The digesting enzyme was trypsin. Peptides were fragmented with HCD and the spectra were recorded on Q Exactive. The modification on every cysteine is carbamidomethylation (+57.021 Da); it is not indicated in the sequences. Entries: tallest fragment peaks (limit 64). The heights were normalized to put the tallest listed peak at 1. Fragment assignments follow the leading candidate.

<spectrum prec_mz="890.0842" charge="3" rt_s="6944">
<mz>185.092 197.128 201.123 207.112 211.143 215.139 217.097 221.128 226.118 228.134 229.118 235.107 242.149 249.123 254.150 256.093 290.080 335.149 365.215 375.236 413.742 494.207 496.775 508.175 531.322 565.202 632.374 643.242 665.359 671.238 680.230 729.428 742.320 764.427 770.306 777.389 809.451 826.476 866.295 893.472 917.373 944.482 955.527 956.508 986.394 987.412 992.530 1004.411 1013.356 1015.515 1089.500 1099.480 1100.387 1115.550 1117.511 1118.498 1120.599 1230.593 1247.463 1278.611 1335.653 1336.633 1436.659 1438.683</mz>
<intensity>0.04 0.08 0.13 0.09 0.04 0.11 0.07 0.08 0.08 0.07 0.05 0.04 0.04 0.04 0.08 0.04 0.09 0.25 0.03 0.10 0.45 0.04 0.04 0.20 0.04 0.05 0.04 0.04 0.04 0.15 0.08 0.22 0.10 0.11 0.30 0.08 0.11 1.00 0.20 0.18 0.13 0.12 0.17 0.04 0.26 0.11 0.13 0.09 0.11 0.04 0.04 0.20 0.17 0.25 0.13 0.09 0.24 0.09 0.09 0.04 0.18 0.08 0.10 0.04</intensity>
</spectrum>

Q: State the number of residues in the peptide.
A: Number of residues: 24.

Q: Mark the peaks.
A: 201.123 is b2+, 228.134 is internal-VAG, 242.149 is internal-AGL, 335.149 is y2+, 496.775 is b9++, 565.202 is y4+, 665.359 is b6+, 680.230 is y5+, 764.427 is b7+, 866.295 is y7+, 893.472 is b8+, 992.530 is b9+, 1013.356 is y8+, 1100.387 is y9+, 1120.599 is b11+, 1247.463 is y10+

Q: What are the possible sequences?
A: SILHDVVEVAGLTSFSFGEDDDCR
How sure: 0.90

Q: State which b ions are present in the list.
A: b2, b6, b7, b8, b9 and b11.

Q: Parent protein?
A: Sperm-associated antigen 7 (SPAG7, O75391), residues 79 to 102.

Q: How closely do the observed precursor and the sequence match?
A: The mass error is +6.9 ppm, as the calculated m/z is 890.0780.

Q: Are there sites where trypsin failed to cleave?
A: It has none.